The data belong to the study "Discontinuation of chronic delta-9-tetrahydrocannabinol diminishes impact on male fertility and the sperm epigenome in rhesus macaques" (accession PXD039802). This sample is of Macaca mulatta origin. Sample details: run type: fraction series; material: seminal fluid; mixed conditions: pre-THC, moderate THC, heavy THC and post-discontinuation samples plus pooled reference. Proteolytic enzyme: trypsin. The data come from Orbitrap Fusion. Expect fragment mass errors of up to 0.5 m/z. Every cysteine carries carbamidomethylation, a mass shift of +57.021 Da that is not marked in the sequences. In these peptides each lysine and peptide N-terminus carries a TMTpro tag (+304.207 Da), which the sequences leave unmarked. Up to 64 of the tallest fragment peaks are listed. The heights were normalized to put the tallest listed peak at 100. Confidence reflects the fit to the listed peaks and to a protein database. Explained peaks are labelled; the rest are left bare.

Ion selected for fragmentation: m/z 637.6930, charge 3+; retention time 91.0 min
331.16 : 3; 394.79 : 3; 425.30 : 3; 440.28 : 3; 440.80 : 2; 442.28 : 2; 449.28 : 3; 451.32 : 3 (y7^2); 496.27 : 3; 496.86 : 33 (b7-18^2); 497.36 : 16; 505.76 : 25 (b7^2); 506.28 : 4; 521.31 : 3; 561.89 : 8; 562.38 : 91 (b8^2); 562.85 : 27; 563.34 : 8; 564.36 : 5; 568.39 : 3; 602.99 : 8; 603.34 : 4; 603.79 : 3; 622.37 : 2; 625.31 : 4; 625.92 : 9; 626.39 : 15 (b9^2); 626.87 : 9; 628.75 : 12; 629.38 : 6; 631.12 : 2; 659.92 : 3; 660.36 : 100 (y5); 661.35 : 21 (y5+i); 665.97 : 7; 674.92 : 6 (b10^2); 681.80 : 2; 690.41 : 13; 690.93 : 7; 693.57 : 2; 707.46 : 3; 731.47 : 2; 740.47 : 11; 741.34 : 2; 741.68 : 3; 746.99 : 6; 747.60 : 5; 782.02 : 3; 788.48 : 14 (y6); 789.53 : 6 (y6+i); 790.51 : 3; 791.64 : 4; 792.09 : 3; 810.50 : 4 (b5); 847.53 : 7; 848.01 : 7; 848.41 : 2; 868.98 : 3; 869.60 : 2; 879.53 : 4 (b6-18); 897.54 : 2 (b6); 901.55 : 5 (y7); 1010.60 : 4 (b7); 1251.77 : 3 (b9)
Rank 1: GFTTVSLLQPPQYR (confidence 90%)
Mods: only the fixed ones | Chemical formula: C82[13C]7H140N20[15N]2O24 | Theoretical neutral mass: 1910.0586 Da | Precursor mass error: -0.8 ppm | Share of listed intensity explained: 57% | Bond coverage: 6 of 13 | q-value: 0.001 | Source protein: SLIT and NTRK like family member 2 (SLITRK2, G7NRX2) | Species: Macaca mulatta